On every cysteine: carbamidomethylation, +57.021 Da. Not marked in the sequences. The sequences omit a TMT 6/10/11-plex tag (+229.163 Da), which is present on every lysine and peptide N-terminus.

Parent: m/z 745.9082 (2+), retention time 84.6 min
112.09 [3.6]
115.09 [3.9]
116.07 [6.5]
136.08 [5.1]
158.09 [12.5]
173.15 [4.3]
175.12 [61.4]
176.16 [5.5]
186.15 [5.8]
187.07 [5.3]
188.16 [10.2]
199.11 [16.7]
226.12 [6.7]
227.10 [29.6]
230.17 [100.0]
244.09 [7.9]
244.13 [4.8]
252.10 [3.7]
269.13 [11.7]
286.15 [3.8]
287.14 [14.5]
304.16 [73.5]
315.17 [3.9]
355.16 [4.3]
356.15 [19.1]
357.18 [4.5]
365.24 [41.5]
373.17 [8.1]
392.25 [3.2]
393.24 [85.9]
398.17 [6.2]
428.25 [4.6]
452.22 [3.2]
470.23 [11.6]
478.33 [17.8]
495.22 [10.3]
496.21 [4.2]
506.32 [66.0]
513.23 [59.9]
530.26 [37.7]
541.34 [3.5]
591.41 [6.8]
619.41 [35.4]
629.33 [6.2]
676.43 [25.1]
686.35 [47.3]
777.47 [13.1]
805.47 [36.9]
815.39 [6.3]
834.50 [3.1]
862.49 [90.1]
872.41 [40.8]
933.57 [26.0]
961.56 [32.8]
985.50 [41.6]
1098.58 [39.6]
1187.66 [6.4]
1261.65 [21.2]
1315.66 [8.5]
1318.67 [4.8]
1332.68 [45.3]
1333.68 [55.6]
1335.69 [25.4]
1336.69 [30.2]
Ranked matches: {"YLLGEGVPEER": 0.99}
Modified residues: only the fixed ones
Precursor mass error: +2.6 ppm
Intensity explained: 78%
Bonds covered: 9 of 10
Taxon: Desulfitobacterium hafniense
Order not fixed by the main ion series: P8-E9
Assignments: y1 (175.12) | y2 (304.16) | y4 (530.26) | y5 (629.33) | y5(2+) (315.17) | y6 (686.35) | y7 (815.39) | y8 (872.41) | y9 (985.50) | y10 (1098.58) | b1 (393.24) | b2 (506.32) | b3 (619.41) | b4 (676.43) | b5 (805.47) | b6 (862.49) | b7 (961.56) | b9 (1187.66) | y1-NH3 (158.09) | y2-H2O (286.15) | y2-NH3 (287.14) | y4-NH3 (513.23) | a1 (365.24) | a2 (478.33) | a3 (591.41) | a5 (777.47) | a6 (834.50) | a7 (933.57) | int(GE) (187.07) | int(PE-CO) (199.11) | int(PE) (227.10) | int(GEG) (244.09) | int(PEE) (356.15) | int(LGEG) (357.18) | imm. R-NH3 (112.09) | imm. Y (136.08) | intact tag (230.17)

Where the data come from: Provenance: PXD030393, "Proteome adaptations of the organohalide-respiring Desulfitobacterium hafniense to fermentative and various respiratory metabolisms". The sample was taken from Desulfitobacterium hafniense DCB-2. Experimental condition: strain: DCB-2; material: cells; extract: OFF-Gel peptide fraction; fraction: 01. Enzyme: trypsin. Fragmentation by HCD; spectra measured on Orbitrap Fusion Lumos.